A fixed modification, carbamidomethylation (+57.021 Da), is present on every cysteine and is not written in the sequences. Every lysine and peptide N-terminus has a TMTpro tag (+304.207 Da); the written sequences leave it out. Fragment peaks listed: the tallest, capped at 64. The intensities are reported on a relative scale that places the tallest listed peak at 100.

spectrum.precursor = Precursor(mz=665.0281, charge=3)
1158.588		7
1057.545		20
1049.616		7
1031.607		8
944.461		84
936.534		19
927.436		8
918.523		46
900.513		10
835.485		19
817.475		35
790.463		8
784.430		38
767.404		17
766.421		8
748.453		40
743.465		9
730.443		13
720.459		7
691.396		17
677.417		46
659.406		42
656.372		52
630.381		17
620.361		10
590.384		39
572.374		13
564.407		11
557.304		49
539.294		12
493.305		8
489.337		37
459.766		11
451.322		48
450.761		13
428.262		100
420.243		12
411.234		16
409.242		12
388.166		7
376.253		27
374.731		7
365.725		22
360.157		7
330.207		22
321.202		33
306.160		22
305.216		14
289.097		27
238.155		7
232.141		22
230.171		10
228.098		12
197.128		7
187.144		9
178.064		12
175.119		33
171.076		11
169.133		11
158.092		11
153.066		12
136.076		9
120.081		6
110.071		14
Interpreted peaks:
175.119 → y1+
232.141 → y2+
428.262 → y4+
557.304 → y5+
656.372 → y6+
784.430 → y7+
944.461 → y8+
1057.545 → y9+
1158.588 → y10+
376.253 → b1+
489.337 → b2+
590.384 → b3+
677.417 → b4+
748.453 → b5+
835.485 → b6+
936.534 → b7+
1049.616 → b8+
158.092 → y1-NH3+
411.234 → y4-NH3+
539.294 → y5-H2O+
766.421 → y7-H2O+
767.404 → y7-NH3+
927.436 → y8-NH3+
572.374 → b3-H2O+
659.406 → b4-H2O+
730.443 → b5-H2O+
817.475 → b6-H2O+
918.523 → b7-H2O+
1031.607 → b8-H2O+
720.459 → a5+
169.133 → int. PV-CO
197.128 → int. PV
289.097 → int. CQ
388.166 → int. CQV
305.216 → tag ion
Assignment: ALTSASTLCQVEPVGR (prob. 0.99)
Formula: C78[13C]7H146N22[15N]2O28S
Theoretical neutral mass: 1992.0635 Da
Error: -0.5 ppm
Bonds covered: 14 of 15
From protein: DnaJ homolog subfamily C member 2 (DNAJC2, Q99543)
Position in protein: 18-33
Measured neutral mass: 1992.062 Da
Cleavage: one end was not made by the enzyme

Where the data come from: Material from Homo sapiens was analysed. Protein digestion was performed with trypsin. These are HCD spectra.